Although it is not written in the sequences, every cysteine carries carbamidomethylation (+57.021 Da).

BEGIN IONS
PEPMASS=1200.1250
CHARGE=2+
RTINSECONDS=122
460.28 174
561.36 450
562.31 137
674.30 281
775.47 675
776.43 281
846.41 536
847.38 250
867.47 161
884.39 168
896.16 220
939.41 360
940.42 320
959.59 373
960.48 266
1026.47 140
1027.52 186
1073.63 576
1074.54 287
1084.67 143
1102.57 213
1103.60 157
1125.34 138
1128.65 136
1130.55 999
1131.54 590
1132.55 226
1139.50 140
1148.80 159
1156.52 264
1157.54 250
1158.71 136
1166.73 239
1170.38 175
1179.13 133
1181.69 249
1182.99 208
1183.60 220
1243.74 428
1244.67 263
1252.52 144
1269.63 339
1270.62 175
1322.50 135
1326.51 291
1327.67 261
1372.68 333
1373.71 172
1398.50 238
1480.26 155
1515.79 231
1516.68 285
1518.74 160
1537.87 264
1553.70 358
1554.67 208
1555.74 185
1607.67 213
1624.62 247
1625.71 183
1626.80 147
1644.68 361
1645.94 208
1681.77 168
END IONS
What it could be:
1) ANEVDLLEE[+14.0157]ELGNLATLTDVVK (85%)
Elemental formula: C104H175N25O39 | Share of listed intensity explained: 66% | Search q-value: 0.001 | Precursor neutral mass: 2398.235 Da | Order not fixed by the main ion series: A1-L7, D19-K22
Explained peaks: {"y4+": 460.28, "y5+": 561.36, "y5+ isotope": 562.31, "y6+": 674.30, "y7+": 775.47, "y7+ isotope": 776.43, "y8+": 846.41, "y8+ isotope": 847.38, "b8-NH3+": 867.47, "b8+": 884.39, "y9+": 959.59, "y9+ isotope": 960.48, "b9+": 1027.52, "y10+": 1073.63, "y10+ isotope": 1074.54, "a10+": 1128.65, "y11+": 1130.55, "y11+ isotope": 1131.54, "b10-NH3+": 1139.50, "b10+": 1156.52, "y12+": 1243.74, "y12+ isotope": 1244.67, "b11-NH3+": 1252.52, "b11+": 1269.63, "b11+ isotope": 1270.62, "b12+": 1326.51, "b12+ isotope": 1327.67, "y13+": 1372.68, "y13+ isotope": 1373.71, "y14+": 1515.79, "b14+": 1553.70, "b14+ isotope": 1554.67, "b15-NH3+": 1607.67, "b15+": 1624.62, "b15+ isotope": 1625.71, "y15+": 1644.68}

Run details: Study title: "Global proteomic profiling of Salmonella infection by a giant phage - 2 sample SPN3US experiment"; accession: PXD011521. The peptides come from proteins digested with trypsin. Which instrument? LTQ Orbitrap Velos. Fragment masses are of low resolution, good to about 0.5 m/z.